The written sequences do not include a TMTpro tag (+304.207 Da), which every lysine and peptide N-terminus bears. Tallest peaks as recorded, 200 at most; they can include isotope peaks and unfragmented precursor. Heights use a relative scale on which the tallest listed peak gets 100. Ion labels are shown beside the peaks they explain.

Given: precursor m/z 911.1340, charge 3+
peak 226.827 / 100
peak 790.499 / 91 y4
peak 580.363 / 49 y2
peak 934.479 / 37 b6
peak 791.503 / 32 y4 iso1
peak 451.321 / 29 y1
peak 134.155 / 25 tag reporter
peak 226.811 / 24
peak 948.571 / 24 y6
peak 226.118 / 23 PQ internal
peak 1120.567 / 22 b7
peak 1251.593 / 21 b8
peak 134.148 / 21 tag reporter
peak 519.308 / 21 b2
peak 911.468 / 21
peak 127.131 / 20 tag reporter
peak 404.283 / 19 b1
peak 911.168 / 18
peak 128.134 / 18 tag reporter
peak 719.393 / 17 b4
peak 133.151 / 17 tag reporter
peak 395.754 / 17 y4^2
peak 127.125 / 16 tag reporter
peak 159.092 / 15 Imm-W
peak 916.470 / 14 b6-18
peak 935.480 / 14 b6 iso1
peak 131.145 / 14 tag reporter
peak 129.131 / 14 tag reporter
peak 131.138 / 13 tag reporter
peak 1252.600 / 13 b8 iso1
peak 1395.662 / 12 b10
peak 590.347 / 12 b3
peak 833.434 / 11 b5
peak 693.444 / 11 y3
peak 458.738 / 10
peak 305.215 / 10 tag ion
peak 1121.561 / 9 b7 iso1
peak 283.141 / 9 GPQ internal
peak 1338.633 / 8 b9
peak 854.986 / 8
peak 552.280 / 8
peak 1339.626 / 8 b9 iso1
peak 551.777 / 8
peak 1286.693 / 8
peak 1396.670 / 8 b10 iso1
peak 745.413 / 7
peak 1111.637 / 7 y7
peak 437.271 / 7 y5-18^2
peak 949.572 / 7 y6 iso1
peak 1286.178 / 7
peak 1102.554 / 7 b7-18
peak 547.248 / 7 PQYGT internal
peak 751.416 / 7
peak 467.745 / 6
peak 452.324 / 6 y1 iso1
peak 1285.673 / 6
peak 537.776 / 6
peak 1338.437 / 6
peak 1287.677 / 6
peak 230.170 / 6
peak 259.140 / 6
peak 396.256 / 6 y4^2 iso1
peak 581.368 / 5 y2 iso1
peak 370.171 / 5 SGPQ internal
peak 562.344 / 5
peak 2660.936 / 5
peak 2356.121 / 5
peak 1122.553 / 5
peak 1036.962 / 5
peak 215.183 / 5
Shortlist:
* VN(deam)AENTWMSGPQYGTPIEK [very strong]
Modifications: deamidation on N2; Backbone bonds with an ion: 16 of 18; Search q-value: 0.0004; Protein's organism: Bdellovibrio bacteriovorus

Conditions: The proteins underwent trypsin digestion. Tandem mass spectra were obtained on Orbitrap Fusion Lumos.